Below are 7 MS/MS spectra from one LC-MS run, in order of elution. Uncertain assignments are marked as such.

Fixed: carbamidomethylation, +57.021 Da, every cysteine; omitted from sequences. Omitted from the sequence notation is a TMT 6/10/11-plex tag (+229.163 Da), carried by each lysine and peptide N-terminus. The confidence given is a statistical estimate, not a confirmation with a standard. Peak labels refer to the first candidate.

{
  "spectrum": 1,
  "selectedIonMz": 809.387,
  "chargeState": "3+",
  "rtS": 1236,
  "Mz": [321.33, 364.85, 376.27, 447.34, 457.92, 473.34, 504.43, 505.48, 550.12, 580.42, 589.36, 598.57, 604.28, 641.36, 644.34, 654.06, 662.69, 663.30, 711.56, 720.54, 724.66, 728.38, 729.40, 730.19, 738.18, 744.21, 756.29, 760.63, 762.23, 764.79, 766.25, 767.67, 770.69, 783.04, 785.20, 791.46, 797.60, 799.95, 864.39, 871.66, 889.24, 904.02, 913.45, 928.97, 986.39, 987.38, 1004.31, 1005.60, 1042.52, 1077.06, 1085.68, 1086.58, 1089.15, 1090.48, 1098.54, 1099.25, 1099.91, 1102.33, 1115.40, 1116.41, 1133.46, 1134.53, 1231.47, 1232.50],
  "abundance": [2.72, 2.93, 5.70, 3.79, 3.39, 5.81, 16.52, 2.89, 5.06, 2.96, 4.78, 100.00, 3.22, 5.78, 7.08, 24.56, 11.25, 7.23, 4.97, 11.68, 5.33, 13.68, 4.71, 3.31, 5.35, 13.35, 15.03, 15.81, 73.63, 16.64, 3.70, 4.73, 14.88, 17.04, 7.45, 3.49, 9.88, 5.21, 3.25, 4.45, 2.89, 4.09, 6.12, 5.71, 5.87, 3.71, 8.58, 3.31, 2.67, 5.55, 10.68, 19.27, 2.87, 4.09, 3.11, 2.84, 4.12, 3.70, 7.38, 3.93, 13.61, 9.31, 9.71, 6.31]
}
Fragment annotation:
376.27	y1
447.34	y2
504.43	y3
505.48	y3 iso1
598.57	y10++
641.36	y4
654.06	y11-H2O++
662.69	y11++
720.54	y12++
728.38	y5
729.40	y5 iso1
785.20	b5
1004.31	b8-H3PO4
1098.54	y9
1102.33	b8
1133.46	b9-H3PO4
1134.53	b9-H3PO4 iso1
1231.47	b9
1232.50	b9 iso1
Putative IDs:
- SLS(+79.97)STSDDEPPSSVSHGAK (unlikely, 25%)
- SLSST(+79.97)SDDEPPSSVSHGAK (unlikely, 20%)
- SLSS(+79.97)TSDDEPPSSVSHGAK (unlikely, 20%)
- SLSSTS(+79.97)DDEPPSSVSHGAK (unlikely, 15%)
The site of the modification is ambiguous.

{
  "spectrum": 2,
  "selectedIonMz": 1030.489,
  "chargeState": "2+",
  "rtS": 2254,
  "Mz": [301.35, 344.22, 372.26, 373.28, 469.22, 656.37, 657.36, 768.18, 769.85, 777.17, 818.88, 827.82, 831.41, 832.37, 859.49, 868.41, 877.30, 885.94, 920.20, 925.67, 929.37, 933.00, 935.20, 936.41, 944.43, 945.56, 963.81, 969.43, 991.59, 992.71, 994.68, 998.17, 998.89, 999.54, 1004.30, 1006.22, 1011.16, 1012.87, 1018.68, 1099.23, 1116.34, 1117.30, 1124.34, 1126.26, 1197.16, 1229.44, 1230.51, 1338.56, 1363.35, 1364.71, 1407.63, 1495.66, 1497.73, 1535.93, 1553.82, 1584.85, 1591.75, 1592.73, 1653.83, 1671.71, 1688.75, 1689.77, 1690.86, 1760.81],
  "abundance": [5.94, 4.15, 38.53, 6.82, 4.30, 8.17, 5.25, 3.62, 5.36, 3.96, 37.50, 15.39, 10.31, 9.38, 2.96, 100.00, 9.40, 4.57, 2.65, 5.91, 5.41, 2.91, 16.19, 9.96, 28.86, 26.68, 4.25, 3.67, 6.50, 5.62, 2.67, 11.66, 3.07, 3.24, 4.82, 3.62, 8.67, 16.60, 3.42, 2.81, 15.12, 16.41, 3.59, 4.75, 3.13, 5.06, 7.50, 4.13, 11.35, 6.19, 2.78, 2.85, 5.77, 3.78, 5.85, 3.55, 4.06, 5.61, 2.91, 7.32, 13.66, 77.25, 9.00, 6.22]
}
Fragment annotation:
301.35	b1
344.22	a2
372.26	b2
373.28	b2 iso1
469.22	b3
831.41	b7
935.20	y9
944.43	b8
1099.23	y10-NH3
1116.34	y10
1229.44	y11
1591.75	y15
1653.83	b14
1671.71	y16-NH3
1688.75	y16
Putative IDs:
- AAPPPPALT(+79.97)PDSQTVDSS (probable, 85%)

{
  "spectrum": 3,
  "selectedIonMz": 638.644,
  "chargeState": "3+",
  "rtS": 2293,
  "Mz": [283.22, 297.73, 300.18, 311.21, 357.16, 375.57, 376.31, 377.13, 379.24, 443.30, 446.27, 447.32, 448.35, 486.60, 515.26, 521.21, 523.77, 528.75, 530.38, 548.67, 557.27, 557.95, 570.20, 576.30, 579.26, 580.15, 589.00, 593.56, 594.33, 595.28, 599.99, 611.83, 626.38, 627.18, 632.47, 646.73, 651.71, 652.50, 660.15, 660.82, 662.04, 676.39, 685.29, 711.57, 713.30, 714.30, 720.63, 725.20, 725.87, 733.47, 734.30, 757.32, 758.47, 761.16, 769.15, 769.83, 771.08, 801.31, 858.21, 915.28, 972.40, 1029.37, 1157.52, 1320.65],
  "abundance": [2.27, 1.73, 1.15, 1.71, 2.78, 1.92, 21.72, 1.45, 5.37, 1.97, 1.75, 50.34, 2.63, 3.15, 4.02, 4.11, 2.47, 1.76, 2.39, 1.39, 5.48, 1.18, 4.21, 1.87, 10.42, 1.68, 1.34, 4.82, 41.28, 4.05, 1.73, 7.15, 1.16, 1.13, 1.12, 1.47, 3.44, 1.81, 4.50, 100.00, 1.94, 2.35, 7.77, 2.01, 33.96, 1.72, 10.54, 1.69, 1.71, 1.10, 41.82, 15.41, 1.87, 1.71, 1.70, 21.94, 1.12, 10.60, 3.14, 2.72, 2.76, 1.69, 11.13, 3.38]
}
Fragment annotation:
376.31	y1
377.13	y1 iso1
379.24	y4++
443.30	b3-H3PO4
447.32	y2
448.35	y2 iso1
515.26	b9++
530.38	b10-H3PO4++
557.27	y9++
570.20	b10-H2O++
579.26	b10++
594.33	y3
595.28	y3 iso1
611.83	b11-H3PO4++
651.71	b11-H2O++
660.82	b11++
685.29	b12-H3PO4++
720.63	b13-H3PO4++
734.30	b12++
757.32	y4
758.47	y4 iso1
769.83	b13++
801.31	b5
915.28	b7
972.40	b8
1157.52	b10
1320.65	b11
Putative IDs:
- SS(+79.97)GPYGGGGQYFAK (likely, 75%)
- S(+79.97)SGPYGGGGQYFAK (unlikely, 20%)
The site of the modification is ambiguous.

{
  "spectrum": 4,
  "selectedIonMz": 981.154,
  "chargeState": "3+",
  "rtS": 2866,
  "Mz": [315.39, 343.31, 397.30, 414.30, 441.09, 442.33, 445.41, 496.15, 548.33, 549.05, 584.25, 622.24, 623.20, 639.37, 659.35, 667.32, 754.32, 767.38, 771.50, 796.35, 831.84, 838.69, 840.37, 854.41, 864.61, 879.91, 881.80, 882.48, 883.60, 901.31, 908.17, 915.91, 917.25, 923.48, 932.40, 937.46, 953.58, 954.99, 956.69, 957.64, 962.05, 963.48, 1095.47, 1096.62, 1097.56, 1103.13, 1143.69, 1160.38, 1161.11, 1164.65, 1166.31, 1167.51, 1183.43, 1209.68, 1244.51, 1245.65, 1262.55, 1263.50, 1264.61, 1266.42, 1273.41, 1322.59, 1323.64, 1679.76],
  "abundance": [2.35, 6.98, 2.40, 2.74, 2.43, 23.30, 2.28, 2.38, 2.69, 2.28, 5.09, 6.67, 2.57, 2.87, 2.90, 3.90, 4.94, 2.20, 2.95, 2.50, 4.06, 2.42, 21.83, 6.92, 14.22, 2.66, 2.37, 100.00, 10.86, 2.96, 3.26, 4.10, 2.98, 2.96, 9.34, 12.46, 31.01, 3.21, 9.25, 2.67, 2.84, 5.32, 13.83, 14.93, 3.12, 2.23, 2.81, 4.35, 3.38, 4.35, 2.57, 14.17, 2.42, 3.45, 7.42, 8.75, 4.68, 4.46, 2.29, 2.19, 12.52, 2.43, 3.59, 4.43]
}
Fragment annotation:
414.30	b2
445.41	y4
548.33	y10++
622.24	b4-NH3
623.20	b4-NH3 iso1
639.37	b4
659.35	y6
767.38	b5
796.35	y7
840.37	y16++
864.61	b6-NH3
1095.47	y10
1164.65	b9-H3PO4
1244.51	b9-H2O
1245.65	b9-NH3
1262.55	b9
1263.50	b9 iso1
1322.59	y13
Putative IDs:
- SPQPQNT(+79.97)SLPMQGVAPTTHTIAQAR picked at isotope +1 (unlikely, 35%)
- SPQPQNTS(+79.97)LPMQ(+0.98)GVAPTTHTIAQAR (unlikely, 30%)
- SPQPQNTS(+79.97)LPMQGVAPTTHTIAQAR picked at isotope +1 (unlikely, 20%)
- S(+79.97)PQPQNTSLPMQGVAPTTHTIAQAR picked at isotope +1 (unlikely, 5%)

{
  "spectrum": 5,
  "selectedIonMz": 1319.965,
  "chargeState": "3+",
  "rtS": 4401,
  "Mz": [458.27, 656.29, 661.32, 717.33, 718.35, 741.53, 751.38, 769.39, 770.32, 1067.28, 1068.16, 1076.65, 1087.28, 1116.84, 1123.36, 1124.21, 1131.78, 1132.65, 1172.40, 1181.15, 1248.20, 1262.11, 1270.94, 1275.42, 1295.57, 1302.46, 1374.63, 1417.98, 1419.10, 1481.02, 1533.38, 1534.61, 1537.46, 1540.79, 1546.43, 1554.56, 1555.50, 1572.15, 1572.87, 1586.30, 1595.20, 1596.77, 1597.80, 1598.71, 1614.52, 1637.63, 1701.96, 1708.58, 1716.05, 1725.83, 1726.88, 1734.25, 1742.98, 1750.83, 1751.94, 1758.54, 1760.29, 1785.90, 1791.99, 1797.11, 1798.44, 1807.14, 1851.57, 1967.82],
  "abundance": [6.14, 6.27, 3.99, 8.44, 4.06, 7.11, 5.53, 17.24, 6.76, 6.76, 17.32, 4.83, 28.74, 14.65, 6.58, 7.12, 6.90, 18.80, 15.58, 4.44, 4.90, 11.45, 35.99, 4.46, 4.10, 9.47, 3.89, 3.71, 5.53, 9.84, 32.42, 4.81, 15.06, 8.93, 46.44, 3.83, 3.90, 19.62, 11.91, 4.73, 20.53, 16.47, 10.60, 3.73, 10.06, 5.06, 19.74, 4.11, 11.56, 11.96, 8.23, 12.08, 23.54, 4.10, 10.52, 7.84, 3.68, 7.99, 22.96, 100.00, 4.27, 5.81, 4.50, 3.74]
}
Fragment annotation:
458.27	b2
656.29	b4
717.33	y4
718.35	y4 iso1
751.38	b5-H2O
769.39	b5
770.32	b5 iso1
1068.16	y17-H3PO4++ or y16++
1116.84	y17++ or b20-H2O++
1132.65	y18-H3PO4++
1374.63	y22++
1417.98	y23++
1540.79	y11
1546.43	y26++ or y27-H3PO4++
1572.15	b28-H3PO4++
1586.30	y27-H2O++
1595.20	y27++
1596.77	b14
1597.80	b14 iso1
1701.96	y30-H3PO4++ or y29++
1725.83	b15
1726.88	b15 iso1
1734.25	b30++
1742.98	b31-H3PO4++
1750.83	y30++
1758.54	y31-H3PO4++
1791.99	b31++
1798.44	y31-H2O++
Putative IDs:
- DLPTIPGVTSPSSDEPPMEAS(+79.97)QSHLRN(+0.98)SPEDK (likely, 65%)
- DLPTIPGVTSPSSDEPPMEAS(+79.97)Q(+0.98)SHLRNSPEDK (unlikely, 20%)

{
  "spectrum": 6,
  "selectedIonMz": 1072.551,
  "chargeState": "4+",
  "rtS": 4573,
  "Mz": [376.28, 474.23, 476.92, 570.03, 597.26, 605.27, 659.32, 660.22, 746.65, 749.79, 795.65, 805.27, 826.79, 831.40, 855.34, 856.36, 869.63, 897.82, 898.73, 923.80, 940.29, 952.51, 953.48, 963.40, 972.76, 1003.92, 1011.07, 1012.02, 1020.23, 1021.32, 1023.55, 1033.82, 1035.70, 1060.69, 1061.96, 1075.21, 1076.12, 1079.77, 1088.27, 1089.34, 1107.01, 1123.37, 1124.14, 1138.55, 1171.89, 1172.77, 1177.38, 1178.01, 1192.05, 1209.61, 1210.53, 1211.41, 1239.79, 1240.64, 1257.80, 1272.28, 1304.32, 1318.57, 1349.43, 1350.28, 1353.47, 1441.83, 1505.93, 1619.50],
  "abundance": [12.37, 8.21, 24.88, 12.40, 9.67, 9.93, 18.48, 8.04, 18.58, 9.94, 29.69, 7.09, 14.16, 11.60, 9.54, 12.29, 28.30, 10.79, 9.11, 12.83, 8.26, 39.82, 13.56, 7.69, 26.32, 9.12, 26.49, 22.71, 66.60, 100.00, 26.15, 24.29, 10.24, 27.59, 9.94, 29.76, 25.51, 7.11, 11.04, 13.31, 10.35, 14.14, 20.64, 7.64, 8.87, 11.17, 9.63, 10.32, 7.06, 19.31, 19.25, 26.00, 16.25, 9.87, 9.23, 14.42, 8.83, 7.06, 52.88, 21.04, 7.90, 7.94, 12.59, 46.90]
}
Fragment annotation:
376.28	y1
474.23	b2
476.92	y7++
570.03	b6++
605.27	b7++
659.32	y4
660.22	y4 iso1
805.27	b12++
831.40	b3
855.34	y6
869.63	b13++
897.82	b14++
952.51	y7
953.48	y7 iso1
963.40	y16-H2O++
1011.07	b16++
1021.32	y17++
1075.21	b17++
1123.37	b18++
1138.55	b6
1171.89	b19++
1209.61	b7
1349.43	b22++
1441.83	y27-H3PO4++
Putative IDs:
- EDKPPLAPSGGTEGPEQPPPPCPSQTGS(+79.97)PPVGLIK picked at isotope +1 (possible, 45%)
- EDKPPLAPSGGTEGPEQPPPPCPS(+79.97)QTGSPPVGLIK picked at isotope +1 (unlikely, 20%)
- EDKPPLAPSGGTEGPEQPPPPCPSQT(+79.97)GSPPVGLIK picked at isotope +1 (unlikely, 15%)
- EDKPPLAPSGGTEGPEQ(+0.98)PPPPCPSQT(+79.97)GSPPVGLIK (unlikely, 10%)

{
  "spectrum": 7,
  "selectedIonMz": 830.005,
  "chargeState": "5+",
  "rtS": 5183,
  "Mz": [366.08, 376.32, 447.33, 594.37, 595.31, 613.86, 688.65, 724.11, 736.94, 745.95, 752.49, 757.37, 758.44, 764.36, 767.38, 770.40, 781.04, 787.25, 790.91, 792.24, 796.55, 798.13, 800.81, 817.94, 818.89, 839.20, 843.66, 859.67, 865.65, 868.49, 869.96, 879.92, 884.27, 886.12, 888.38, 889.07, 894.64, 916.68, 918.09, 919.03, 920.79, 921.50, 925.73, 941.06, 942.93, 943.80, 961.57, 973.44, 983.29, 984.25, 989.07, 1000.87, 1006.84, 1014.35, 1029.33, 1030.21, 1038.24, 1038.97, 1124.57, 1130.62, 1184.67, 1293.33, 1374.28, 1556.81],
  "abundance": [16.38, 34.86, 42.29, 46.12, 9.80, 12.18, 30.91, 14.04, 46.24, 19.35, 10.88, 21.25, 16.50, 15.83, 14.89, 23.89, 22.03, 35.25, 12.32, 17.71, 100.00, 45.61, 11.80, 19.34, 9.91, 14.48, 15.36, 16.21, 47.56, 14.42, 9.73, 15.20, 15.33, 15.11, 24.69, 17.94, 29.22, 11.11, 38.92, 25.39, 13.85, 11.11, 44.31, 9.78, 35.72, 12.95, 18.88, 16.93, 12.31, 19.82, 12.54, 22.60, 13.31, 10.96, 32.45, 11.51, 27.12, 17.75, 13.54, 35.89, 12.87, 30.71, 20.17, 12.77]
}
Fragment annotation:
376.32	y1
447.33	y2
594.37	y3
595.31	y3 iso1
613.86	b8-H3PO4++
688.65	y9++ or b2
724.11	y10++
757.37	y4
767.38	y11++
817.94	y12++
868.49	y5-H2O or y13++
Putative IDs:
- KTPEGDAS(+79.97)PSTPEENETTTTSAFTIQEYFAK picked at isotope +1 (possible, 55%)
- KT(+79.97)PEGDASPSTPEENETTTTSAFTIQEYFAK picked at isotope +1 (unlikely, 5%)
- KTPEGDASPSTPEENETTTTSAFT(+79.97)IQEYFAK picked at isotope +1 (unlikely, 5%)
- KTPEGDASPST(+79.97)PEENETTTTSAFTIQEYFAK picked at isotope +1 (unlikely, 5%)
The site of the modification is ambiguous.

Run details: Sample source (organism): Homo sapiens. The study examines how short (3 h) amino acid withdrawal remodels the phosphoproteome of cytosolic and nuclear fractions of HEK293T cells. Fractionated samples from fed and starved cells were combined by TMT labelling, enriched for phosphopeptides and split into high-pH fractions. Conditions of this sample: strain: HEK293T; material: cells; extract: phosphopeptide enrichment (Fe-NTA); fraction: 6. Digestion protease: trypsin. Spectra were acquired by CID fragmentation; the instrument was Orbitrap Fusion Lumos. Fragment tolerance: 0.5 m/z.